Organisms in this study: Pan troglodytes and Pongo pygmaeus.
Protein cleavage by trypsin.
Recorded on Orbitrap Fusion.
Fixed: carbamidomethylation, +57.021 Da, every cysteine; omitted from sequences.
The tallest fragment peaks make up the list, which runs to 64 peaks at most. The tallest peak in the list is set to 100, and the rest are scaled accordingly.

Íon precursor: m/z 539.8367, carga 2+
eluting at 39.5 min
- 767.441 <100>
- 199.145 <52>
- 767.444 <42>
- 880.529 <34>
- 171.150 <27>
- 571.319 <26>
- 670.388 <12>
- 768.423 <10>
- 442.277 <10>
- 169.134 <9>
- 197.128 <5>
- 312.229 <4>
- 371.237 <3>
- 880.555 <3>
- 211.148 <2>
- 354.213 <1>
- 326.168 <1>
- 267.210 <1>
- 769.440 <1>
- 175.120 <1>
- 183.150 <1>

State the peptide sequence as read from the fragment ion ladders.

Precursor (2+) at m/z 539.8367: neutral mass 1077.659 Da.

y series, C-terminal residue first, counted from water plus a proton (19.018):
y1 175.120: +156.102 = R
y3 371.237: +196.117 = possibly P + V
y4 442.277: +71.040 = A
y5 571.319: +129.042 = E
y6 670.388: +99.069 = V
y7 767.441: +97.053 = P
y8 880.529: +113.088 = L/I
MH+ minus the last y ion: 198.14 = possibly V + V

b ladder, read from the N-terminal end, beginning with a proton (1.007):
b2 199.145: +198.138 = possibly V + V
b3 312.229: +113.084 = L/I

These steps get as far as [198.138 Da]LPVEA[196.117 Da]R, leaving the gaps open. Each L may be isoleucine.

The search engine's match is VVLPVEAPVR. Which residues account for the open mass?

198.138 Da is VV, whose residues add up to 198.137.
196.117 Da is PV, whose residues add up to 196.121.
Peptide mass: 1077.655 Da (calculated).

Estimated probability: 99%
Peak assignments: [(767.441, "y7"), (199.145, "b2"), (880.529, "y8"), (171.150, "a2"), (571.319, "y5"), (670.388, "y6"), (442.277, "y4"), (169.134, "internal PV-CO"), (197.128, "internal PV"), (312.229, "b3"), (371.237, "y3"), (354.213, "y3-NH3"), (175.120, "y1")]